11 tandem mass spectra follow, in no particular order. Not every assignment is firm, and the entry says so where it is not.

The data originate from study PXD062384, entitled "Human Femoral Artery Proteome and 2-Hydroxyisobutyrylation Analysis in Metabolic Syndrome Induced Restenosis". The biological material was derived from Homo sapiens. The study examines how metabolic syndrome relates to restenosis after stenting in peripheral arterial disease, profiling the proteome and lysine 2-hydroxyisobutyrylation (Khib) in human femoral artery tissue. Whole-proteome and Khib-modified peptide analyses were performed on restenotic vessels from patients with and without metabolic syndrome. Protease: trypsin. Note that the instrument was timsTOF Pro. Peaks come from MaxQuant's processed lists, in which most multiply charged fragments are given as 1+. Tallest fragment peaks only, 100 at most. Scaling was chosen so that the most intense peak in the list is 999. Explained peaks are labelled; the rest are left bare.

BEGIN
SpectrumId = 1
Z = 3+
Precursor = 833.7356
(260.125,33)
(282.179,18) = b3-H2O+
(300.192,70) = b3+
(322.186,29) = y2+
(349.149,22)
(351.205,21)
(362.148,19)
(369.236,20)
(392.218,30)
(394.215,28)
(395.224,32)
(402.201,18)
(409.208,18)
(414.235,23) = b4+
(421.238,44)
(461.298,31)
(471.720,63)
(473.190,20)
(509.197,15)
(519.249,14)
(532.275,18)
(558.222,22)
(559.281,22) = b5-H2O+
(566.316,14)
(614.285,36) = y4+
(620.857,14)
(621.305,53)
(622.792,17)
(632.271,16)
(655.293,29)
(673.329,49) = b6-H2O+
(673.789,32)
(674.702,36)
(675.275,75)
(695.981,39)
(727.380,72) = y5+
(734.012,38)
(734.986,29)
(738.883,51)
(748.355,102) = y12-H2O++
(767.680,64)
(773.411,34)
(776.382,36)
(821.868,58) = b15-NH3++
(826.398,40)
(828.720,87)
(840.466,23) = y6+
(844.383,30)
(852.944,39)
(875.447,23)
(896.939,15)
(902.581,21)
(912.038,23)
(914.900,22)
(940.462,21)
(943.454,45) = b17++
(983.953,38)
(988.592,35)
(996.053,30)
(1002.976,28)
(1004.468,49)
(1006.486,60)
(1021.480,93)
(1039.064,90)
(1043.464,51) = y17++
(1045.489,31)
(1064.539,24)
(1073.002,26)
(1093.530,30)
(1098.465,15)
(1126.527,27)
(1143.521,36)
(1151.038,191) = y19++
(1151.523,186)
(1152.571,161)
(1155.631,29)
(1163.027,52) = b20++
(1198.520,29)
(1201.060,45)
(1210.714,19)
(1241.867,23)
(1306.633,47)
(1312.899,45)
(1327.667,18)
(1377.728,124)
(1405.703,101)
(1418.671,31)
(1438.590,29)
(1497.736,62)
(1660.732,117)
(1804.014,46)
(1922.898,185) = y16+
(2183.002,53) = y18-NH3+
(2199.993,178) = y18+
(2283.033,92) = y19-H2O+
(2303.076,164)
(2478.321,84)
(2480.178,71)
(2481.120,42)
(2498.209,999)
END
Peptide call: VVTNYNSAHDQN[+0.9840]SN[+0.9840]LLIEYFR
Confidence in the match: unlikely
Competing matches: VVTNYNSAHDQ[+0.9840]N[+0.9840]SNLLIEYFR [unlikely]; VVTNYN[+0.9840]SAHDQN[+0.9840]SNLLIEYFR [unlikely]; VVTNYNSAHDQ[+0.9840]NSN[+0.9840]LLIEYFR [unlikely]
The doubt is over which residue is modified.

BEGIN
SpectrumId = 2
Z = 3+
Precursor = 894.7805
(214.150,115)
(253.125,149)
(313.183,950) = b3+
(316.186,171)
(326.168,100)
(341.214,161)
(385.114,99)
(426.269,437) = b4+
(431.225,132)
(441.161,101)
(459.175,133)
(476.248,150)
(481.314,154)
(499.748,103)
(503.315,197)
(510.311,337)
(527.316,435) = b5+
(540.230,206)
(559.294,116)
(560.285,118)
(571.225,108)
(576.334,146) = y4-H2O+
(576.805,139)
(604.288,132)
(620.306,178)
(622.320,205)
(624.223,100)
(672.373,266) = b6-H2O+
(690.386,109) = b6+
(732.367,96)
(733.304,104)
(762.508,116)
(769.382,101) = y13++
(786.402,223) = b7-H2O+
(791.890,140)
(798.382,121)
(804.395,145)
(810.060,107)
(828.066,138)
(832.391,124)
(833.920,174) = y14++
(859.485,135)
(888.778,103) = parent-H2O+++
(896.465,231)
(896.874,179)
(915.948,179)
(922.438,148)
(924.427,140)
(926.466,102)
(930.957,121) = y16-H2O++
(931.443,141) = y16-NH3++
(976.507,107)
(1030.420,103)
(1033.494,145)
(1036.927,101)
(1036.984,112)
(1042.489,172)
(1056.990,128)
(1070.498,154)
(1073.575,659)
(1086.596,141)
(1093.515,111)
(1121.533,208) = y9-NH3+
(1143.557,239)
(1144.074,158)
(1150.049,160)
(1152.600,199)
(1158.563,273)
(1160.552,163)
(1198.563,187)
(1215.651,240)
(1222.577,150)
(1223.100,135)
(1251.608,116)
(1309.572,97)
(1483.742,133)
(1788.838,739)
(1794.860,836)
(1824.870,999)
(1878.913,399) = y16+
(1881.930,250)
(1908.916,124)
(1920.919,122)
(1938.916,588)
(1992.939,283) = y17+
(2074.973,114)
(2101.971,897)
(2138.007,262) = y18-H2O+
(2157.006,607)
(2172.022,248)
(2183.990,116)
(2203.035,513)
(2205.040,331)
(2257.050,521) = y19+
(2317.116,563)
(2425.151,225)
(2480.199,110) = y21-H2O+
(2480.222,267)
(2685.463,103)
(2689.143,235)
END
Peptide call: AIQLTYNPDESSKPNMIDAATLK[+162.0528]
Confidence in the match: unlikely
Competing matches: AIQLTYNPDESSK[+162.0528]PNMIDAATLK [unlikely]
The doubt is over which residue is modified.

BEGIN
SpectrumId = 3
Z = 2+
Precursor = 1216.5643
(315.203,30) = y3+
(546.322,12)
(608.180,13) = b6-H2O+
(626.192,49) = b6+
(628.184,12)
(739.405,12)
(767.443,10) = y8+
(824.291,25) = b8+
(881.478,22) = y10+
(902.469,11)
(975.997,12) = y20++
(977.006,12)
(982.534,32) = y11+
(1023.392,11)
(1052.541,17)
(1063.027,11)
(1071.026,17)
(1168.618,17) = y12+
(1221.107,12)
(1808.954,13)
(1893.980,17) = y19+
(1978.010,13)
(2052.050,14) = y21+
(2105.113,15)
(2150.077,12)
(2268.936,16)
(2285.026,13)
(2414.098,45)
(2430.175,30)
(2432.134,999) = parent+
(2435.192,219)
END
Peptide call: C[+119.0041]SATGSPTPTLEWTGGPGGQLPAK
Confidence in the match: possible
Competing matches: -

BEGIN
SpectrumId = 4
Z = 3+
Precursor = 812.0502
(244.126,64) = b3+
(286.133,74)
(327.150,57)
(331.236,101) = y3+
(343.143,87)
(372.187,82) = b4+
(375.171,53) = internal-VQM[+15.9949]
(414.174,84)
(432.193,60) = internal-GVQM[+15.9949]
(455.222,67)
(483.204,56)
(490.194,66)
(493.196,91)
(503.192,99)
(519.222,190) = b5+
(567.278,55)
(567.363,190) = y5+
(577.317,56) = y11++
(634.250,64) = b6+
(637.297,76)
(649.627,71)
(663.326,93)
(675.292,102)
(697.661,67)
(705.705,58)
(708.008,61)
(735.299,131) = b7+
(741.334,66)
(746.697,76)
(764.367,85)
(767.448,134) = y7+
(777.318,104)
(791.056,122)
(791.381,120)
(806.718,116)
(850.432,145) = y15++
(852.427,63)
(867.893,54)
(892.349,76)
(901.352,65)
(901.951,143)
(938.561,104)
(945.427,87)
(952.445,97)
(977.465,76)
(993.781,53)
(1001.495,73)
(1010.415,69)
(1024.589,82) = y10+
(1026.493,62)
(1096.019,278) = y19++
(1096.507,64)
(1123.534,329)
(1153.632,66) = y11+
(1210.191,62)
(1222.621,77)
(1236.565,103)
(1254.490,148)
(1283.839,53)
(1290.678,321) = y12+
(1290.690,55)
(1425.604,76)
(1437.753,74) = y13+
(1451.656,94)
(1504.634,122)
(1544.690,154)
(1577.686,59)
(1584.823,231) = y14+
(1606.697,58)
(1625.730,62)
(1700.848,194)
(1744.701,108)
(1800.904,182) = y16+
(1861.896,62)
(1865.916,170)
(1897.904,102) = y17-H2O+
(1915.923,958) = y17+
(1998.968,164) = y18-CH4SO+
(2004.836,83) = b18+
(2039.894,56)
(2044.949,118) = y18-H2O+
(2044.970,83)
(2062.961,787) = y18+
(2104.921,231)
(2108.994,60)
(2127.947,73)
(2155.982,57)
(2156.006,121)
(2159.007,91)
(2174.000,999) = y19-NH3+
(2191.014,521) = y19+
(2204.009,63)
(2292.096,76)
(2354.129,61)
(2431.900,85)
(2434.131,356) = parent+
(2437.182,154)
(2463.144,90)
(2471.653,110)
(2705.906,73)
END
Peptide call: SGVQM[+15.9949]N[+0.9840]TN[+0.9840]FFHESGLEAHVALK
Confidence in the match: confident
Competing matches: -
Protein match: Apolipoprotein B-100 (APOB, P04114); Residues: 897-918

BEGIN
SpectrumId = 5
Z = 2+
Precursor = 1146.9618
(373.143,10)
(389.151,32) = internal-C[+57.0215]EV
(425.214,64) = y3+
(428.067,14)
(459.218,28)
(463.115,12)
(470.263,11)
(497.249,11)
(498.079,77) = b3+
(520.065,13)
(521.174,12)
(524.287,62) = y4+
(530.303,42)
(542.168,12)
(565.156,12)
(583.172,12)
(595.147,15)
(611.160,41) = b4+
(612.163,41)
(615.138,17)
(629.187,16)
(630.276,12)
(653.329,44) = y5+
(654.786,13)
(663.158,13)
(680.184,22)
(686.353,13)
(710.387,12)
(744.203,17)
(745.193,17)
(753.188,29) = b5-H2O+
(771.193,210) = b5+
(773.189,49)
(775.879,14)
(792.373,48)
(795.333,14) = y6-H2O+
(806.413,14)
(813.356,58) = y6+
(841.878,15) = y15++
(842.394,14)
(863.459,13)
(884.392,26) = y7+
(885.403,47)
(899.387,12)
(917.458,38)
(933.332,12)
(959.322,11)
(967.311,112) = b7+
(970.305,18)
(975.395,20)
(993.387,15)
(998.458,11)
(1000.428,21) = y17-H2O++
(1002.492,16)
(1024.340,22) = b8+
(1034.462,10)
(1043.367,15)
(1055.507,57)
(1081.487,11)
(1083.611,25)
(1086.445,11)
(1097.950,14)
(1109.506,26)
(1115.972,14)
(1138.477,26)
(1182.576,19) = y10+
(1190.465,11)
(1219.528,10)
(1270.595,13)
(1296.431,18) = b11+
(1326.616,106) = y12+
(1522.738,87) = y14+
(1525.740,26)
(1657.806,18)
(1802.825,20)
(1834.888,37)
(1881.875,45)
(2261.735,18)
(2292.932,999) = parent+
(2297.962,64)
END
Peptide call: C[+57.0215]DC[+119.0041]IC[+57.0215]PVGSQGLAC[+57.0215]EVSYR
Confidence in the match: probable
Competing matches: -
Protein match: Complement component C8 beta chain (C8B, P07358); Residues: 521-539

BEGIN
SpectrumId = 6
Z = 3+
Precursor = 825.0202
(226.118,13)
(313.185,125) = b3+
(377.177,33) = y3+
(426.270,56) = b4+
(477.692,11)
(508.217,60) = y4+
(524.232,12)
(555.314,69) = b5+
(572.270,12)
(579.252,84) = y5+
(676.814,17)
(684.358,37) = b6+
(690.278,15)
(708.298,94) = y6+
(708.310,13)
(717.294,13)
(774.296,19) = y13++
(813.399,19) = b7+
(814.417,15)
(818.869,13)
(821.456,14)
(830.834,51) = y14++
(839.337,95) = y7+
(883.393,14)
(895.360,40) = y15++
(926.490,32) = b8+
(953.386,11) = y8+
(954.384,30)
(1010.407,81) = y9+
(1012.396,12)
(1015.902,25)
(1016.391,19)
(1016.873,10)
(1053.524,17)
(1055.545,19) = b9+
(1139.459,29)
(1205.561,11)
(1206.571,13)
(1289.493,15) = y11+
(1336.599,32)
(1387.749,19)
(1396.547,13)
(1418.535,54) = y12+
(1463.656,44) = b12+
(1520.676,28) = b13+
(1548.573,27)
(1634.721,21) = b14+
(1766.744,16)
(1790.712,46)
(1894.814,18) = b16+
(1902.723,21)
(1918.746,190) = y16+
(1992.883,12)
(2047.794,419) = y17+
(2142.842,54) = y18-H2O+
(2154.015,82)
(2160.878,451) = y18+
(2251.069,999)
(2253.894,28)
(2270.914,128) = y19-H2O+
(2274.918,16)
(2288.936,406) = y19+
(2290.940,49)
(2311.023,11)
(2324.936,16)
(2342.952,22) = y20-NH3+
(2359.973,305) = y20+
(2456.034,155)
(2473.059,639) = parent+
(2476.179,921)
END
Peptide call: IAQLEEELEEEQGNMEAMSDR with a sodium ion in place of a proton (+21.982 Da) (unlocalised)
Confidence in the match: probable
Competing matches: -
Protein match: Myosin-11 (MYH11, P35749); Residues: 1738-1758

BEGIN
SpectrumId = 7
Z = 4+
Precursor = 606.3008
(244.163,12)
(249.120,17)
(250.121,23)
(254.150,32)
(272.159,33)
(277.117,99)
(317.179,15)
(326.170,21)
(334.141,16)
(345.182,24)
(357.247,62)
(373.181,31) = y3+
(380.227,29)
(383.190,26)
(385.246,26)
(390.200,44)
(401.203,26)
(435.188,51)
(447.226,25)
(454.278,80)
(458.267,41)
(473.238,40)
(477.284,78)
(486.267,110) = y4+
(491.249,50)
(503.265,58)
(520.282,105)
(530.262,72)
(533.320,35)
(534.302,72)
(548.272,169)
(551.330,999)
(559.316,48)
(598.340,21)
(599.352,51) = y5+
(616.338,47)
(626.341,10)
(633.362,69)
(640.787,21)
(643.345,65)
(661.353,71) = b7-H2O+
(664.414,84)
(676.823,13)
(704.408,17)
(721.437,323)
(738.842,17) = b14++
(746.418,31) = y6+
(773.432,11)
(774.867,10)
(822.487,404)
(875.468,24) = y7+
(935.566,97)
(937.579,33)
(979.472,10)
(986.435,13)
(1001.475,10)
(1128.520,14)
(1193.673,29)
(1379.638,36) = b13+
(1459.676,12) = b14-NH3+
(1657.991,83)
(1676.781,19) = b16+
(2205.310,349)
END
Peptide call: VSGQGLHEGHTFEPAEFIIDT[-18.0106]R
Confidence in the match: unlikely
Competing matches: VSGQGLHEGHTFEPAEFIID[-18.0106]TR [unlikely]
The doubt is over which residue is modified.

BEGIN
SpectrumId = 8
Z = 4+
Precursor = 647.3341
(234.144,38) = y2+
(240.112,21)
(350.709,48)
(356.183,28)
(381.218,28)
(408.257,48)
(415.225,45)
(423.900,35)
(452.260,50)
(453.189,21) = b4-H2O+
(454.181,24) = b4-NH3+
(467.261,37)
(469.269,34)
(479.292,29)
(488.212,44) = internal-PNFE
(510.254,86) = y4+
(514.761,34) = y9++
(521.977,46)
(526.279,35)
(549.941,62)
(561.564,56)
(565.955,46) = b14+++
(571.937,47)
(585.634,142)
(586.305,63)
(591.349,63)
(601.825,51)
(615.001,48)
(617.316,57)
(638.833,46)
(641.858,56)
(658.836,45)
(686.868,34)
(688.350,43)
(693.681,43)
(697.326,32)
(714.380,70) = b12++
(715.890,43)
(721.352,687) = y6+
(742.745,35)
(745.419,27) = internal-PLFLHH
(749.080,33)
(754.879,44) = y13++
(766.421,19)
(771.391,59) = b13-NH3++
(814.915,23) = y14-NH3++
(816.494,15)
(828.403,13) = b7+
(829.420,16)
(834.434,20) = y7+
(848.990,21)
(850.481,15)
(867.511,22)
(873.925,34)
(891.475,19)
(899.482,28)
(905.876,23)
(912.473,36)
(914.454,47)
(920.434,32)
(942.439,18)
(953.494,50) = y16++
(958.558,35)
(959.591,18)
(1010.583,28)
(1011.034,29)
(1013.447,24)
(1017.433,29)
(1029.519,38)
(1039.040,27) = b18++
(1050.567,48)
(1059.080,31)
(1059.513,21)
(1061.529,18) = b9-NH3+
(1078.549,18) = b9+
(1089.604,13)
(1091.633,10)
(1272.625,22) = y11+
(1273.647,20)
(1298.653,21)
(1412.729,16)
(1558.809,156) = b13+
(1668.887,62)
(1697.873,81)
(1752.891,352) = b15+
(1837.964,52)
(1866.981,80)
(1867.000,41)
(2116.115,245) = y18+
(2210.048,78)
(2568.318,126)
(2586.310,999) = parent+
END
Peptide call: MN[-17.0265]NKPLFLHHVIMHGIPNFESK
Confidence in the match: unlikely
Competing matches: MNN[-17.0265]KPLFLHHVIMHGIPNFESK [unlikely]
The doubt is over which residue is modified.

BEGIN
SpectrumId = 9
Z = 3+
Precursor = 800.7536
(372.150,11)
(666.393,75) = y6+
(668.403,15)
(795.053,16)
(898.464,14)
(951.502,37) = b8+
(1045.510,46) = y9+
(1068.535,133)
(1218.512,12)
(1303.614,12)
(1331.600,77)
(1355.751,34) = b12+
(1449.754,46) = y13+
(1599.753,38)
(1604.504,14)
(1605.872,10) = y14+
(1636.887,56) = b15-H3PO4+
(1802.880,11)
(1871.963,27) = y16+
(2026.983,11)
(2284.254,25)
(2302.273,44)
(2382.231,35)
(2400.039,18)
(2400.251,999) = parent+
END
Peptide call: SSILQHERPPPLPTT[+79.9663]PTPVPR
Confidence in the match: likely
Competing matches: SSILQHERPPPLPT[+79.9663]TPTPVPR [unlikely]
The doubt is over which residue is modified.

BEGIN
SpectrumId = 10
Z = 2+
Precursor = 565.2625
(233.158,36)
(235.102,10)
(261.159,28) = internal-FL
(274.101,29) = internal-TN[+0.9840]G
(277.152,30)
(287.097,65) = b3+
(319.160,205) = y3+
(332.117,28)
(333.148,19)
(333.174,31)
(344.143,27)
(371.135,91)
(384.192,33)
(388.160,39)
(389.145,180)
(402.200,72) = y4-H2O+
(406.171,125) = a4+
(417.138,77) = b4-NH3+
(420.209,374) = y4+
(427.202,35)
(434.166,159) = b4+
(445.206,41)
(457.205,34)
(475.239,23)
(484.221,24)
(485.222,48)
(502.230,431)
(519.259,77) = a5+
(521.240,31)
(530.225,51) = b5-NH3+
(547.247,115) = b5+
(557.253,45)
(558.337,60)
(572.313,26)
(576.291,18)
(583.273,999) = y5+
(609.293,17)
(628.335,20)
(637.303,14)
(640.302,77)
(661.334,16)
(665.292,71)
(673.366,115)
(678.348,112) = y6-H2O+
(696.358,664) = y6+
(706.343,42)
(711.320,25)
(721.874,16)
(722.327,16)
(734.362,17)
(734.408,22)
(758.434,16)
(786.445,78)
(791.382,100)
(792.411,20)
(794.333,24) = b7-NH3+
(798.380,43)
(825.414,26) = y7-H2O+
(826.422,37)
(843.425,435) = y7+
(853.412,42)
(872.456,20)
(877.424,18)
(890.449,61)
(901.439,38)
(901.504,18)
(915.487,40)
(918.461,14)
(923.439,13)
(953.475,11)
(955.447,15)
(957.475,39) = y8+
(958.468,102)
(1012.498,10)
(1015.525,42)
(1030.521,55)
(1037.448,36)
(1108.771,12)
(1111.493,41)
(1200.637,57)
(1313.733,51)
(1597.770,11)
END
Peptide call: GN[+0.9840]NFLYTN[+0.9840]GK
Confidence in the match: probable
Competing matches: GNN[+0.9840]FLYTN[+0.9840]GK [unlikely]
The doubt is over which residue is modified.
Protein match: WD repeat-containing protein 1 (WDR1, O75083); Residues: 29-38

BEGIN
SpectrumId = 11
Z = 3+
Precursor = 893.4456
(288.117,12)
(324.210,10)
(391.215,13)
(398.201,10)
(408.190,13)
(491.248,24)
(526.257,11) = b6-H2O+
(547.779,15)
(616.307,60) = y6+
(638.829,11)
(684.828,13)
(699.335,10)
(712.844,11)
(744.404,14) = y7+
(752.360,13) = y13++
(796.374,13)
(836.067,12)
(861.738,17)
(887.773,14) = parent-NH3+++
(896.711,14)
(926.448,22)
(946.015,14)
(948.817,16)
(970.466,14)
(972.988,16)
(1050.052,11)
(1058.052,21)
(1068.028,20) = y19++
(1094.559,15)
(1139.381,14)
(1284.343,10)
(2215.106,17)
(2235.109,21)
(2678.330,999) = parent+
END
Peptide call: GGNTLTGLALNYIFENSFKPEAGSR + a sodium ion in place of a proton (+21.982 Da) (site open)
Confidence in the match: possible
Competing matches: -